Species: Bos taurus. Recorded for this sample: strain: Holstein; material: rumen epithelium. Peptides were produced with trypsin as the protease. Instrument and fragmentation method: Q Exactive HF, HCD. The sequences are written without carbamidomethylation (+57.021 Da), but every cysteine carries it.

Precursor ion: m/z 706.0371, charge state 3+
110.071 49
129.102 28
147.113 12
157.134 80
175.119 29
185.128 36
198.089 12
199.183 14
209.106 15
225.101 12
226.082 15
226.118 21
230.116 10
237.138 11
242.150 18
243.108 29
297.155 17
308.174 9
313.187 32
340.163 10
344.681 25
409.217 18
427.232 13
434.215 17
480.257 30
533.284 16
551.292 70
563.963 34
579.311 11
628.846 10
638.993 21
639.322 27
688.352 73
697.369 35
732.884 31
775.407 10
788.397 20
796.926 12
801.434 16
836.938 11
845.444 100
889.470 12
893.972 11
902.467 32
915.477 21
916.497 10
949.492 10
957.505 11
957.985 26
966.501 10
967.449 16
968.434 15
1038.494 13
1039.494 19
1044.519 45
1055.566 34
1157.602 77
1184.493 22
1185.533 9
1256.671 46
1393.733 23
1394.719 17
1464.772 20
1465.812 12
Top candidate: ALQNPQAHVIENLHAAAYR - confident, 99%
Chemical formula: C93H146N30O27
Theoretical neutral mass: 2115.0974 Da
Precursor mass error: -3.7 ppm
Bonds covered: 16 of 18
Neutral mass: 2115.089 Da
Cleavage: one end was not made by the enzyme
Order taken from the database: A1-L2, A17-Y18
Peaks accounted for:
- 175.119: y1
- 409.217: y3
- 480.257: y4
- 551.292: y5
- 688.352: y6
- 344.681: y6^2
- 801.434: y7
- 915.477: y8
- 1044.519: y9
- 1157.602: y10
- 579.311: y10^2
- 1256.671: y11
- 628.846: y11^2
- 1393.733: y12
- 697.369: y12^2
- 1464.772: y13
- 732.884: y13^2
- 796.926: y14^2
- 845.444: y15^2
- 902.467: y16^2
- 966.501: y17^2
- 185.128: b2
- 313.187: b3
- 427.232: b4
- 788.397: y14-17^2
- 836.938: y15-17^2
- 957.985: y17-17^2
- 1055.566: b10-17
- 157.134: a2
- 226.118: int(PQ)
- 242.150: int(LQ)
- 243.108: int(QN)
- 297.155: int(PQA)
- 308.174: int(AHV)
- 340.163: int(QNP)
- 434.215: int(PQAH)
- 533.284: int(PQAHV)
- 110.071: H immonium